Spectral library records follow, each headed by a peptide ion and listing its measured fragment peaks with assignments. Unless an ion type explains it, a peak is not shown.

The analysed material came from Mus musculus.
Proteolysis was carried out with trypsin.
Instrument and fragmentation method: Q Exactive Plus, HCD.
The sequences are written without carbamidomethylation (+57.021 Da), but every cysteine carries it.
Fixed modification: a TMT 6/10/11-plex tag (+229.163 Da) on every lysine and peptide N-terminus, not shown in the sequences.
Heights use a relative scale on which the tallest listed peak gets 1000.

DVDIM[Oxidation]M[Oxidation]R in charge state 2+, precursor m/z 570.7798
<peaks>
1) [112.087,136] R-NH3 immonium
2) [158.092,241] y1-NH3
3) [175.118,781] y1
4) [230.169,599] cleaved tag
5) [258.155,76] y2-CH4SO
6) [345.196,226] b1
7) [416.270,133] a2
8) [444.264,97] b2
9) [518.274,123] y4-CH4SO
10) [531.300,63] a3
11) [538.782,1000] parent-CH4SO^2
12) [559.291,942] b3
13) [644.380,231] a4
14) [672.374,270] b4
15) [755.410,153] b5-CH4SO
</peaks>
Confidence: 98%

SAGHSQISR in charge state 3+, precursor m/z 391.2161
<peaks>
1) [110.071,1000] H immonium
2) [112.087,40] R-NH3 immonium
3) [158.092,59] y1-NH3
4) [175.118,202] y1
5) [201.122,30] internal IS
6) [216.097,120] internal SQ
7) [230.169,389] cleaved tag
8) [245.123,68] y2-NH3
9) [262.150,86] y2
10) [291.662,134] b4^2
11) [317.201,779] b1
12) [326.173,42] b5-H2O^2
13) [335.177,56] b5^2
14) [355.189,31] y6-H2O^2
15) [360.243,41] a2
16) [375.233,109] y3
17) [385.212,142] parent-H2O^3
18) [388.238,163] b2
19) [417.265,79] a3
20) [445.259,728] b3
21) [486.265,53] y4-NH3
22) [503.291,92] y4
23) [572.313,44] y5-H2O
24) [590.323,254] y5
</peaks>
Confidence: 99%

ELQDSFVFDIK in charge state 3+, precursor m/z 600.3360
<peaks>
1) [101.071,19] Q immonium
2) [102.055,14] E immonium
3) [120.080,1000] F immonium
4) [185.055,28] internal DS-H2O
5) [203.065,15] internal DS
6) [207.112,22] internal SF-CO
7) [217.096,30] internal SF-H2O
8) [219.148,82] internal FV-CO
9) [230.169,231] cleaved tag
10) [235.107,50] internal SF
11) [244.092,14] internal QD
12) [245.181,26] y2^2
13) [247.143,24] internal FV
14) [263.101,45] internal FD
15) [331.216,21] a1
16) [359.211,123] b1
17) [362.169,14] internal VFD
18) [376.273,492] y1
19) [444.300,23] a2
20) [454.284,22] b2-H2O
21) [472.294,157] b2
22) [489.357,457] y2
23) [572.357,18] a3
24) [604.384,267] y3
25) [715.378,316] b4
26) [751.451,250] y4
27) [774.415,45] a5
28) [784.399,228] b5-H2O
29) [802.409,302] b5
30) [850.517,38] y5
31) [921.481,115] a6
32) [931.466,46] b6-H2O
33) [949.477,205] b6
34) [1048.543,38] b7
</peaks>
Confidence: 99%

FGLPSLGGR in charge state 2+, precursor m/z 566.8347
<peaks>
1) [112.087,87] R-NH3 immonium
2) [120.080,78] F immonium
3) [158.092,320] y1-NH3
4) [175.118,468] y1
5) [215.113,94] y2-NH3
6) [230.169,1000] cleaved tag
7) [272.134,172] y3-NH3
8) [349.242,122] a1
9) [355.196,59] internal GLPS
10) [377.236,166] b1
11) [385.217,55] y4-NH3
12) [434.258,317] b2
13) [519.347,193] a3
14) [547.341,526] b3
15) [569.300,83] y6-NH3
16) [586.328,271] y6
17) [713.414,57] b5-H2O
18) [731.424,220] b5
19) [756.430,166] y8
20) [816.513,60] a6
21) [844.506,56] b6
22) [901.525,55] b7
</peaks>
Confidence: 99%

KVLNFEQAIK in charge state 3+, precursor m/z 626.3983
<peaks>
1) [101.071,64] Q immonium
2) [120.081,984] F immonium
3) [230.169,1000] cleaved tag
4) [294.217,96] b1^2
5) [343.750,113] b2^2
6) [376.274,755] y1
7) [400.294,128] b3^2
8) [457.315,224] b4^2
9) [489.358,158] y2
10) [530.848,94] b5^2
11) [560.396,139] y3
12) [587.427,60] b1
13) [595.369,177] b6^2
14) [620.723,79] parent-NH3^3
15) [659.398,140] b7^2
16) [688.454,74] y4
17) [694.917,73] b8^2
18) [817.494,55] y5
</peaks>
Confidence: 99%

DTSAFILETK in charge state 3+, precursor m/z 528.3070
<peaks>
1) [102.055,73] E immonium
2) [120.080,707] F immonium
3) [199.180,57] internal IL-CO
4) [215.138,117] internal LE-CO
5) [227.174,27] internal IL
6) [230.169,393] cleaved tag
7) [243.133,92] internal LE
8) [345.196,88] b1
9) [376.274,567] y1
10) [446.242,52] b2
11) [459.311,31] y2-H2O
12) [477.321,594] y2
13) [505.280,29] a3
14) [515.264,62] b3-H2O
15) [533.274,240] b3
16) [576.316,197] a4
17) [586.300,74] b4-H2O
18) [588.353,182] y3-H2O
19) [604.311,909] b4
20) [606.363,434] y3
21) [701.435,50] y4-H2O
22) [719.446,246] y4
23) [723.384,206] a5
24) [751.378,1000] b5
25) [836.468,33] a6
26) [864.462,258] b6
</peaks>
Confidence: 99%